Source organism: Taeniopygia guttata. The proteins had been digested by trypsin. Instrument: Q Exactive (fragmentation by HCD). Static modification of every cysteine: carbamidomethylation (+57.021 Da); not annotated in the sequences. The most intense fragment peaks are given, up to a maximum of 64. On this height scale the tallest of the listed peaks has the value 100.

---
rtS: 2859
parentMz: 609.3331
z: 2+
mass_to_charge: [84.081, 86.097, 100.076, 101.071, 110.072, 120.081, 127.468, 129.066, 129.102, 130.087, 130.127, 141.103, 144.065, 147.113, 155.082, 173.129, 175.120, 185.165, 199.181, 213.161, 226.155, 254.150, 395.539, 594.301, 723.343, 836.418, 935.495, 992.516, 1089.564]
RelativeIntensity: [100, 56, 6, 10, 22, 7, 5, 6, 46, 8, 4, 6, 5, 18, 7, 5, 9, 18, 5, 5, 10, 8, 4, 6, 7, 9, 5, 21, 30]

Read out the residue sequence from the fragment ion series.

Converting the precursor at m/z 609.3331 (2+) to neutral mass gives 1216.652 Da.

The y series is read from the C-terminus and starts from water plus a proton (19.018):
y1 175.120: +156.102 = R
y ion 594.301: +419.181 = unidentified residues
y ion 723.343: +129.042 = E
y ion 836.418: +113.075 = L/I
y ion 935.495: +99.077 = V
y ion 992.516: +57.021 = G
y ion 1089.564: +97.048 = P
From the last y ion up to MH+: 128.09 = K

Combined: KPGVLE<419.181>R. These steps give only the mass of each gap. L stands for leucine or isoleucine, which have the same mass.

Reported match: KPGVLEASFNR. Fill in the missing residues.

ASFN weighs 419.180, for the gap of 419.181.
Calculated mass 1216.656 Da; observed 1216.652 Da.

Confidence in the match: 99%
Fragment annotation: immonium K-17 at 84.081, immonium L/I at 86.097, y(10) at 1089.564, y(9) at 992.516, b(2) at 226.155, y(7) at 836.418, y(1) at 175.120, internal PGV at 254.150, y(6) at 723.343, immonium F at 120.081, y(5) at 594.301, y(8) at 935.495